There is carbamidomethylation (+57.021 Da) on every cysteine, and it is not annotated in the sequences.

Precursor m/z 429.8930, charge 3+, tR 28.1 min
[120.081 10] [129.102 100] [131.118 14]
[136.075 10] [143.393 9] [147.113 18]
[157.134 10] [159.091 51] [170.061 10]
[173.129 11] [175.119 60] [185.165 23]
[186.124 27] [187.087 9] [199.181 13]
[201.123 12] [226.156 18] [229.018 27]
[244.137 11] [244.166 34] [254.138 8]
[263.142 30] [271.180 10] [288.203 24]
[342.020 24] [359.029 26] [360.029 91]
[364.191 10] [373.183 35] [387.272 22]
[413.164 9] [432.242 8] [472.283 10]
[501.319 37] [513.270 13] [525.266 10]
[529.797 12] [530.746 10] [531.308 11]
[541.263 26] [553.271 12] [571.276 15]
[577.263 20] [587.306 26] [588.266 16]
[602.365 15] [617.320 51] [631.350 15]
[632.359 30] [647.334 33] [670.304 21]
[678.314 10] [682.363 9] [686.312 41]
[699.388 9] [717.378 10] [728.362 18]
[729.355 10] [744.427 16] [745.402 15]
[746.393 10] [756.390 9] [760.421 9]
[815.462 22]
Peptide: SREPTDTNVLR (99%)
Modified residues: none; Elemental formula: C52H90N18O20; Theoretical neutral mass: 1286.6579 Da; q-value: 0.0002; Protein: Tetratricopeptide repeat protein 9B (TTC9B, Q8N6N2); Location: 199-209; Protein's organism: Homo sapiens; Precursor neutral mass: 1286.657 Da
What each peak is: 175.119 -> y1; 288.203 -> y2; 387.272 -> y3; 501.319 -> y4; 602.365 -> y5; 717.378 -> y6; 244.137 -> b2; 373.183 -> b3; 571.276 -> b5; 686.312 -> b6; 271.180 -> y2-NH3; 699.388 -> y6-H2O; 553.271 -> b5-H2O
Likely co-fragmented peptide: KPAEDEWGKTPDAM[Oxidation]K (4+, m/z 430.46): 147.113 -> y1; 226.156 -> b2; 541.263 -> b5; 577.263 -> y5; 670.304 -> b6; 678.314 -> y6

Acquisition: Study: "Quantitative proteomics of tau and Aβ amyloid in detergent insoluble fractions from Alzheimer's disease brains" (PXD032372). Sample organism: Homo sapiens. Sample details: material: frontal cortex; clinical group: Alzheimer's disease. Proteolysis was carried out with trypsin. Mass spectrometer Orbitrap Eclipse, fragmentation HCD.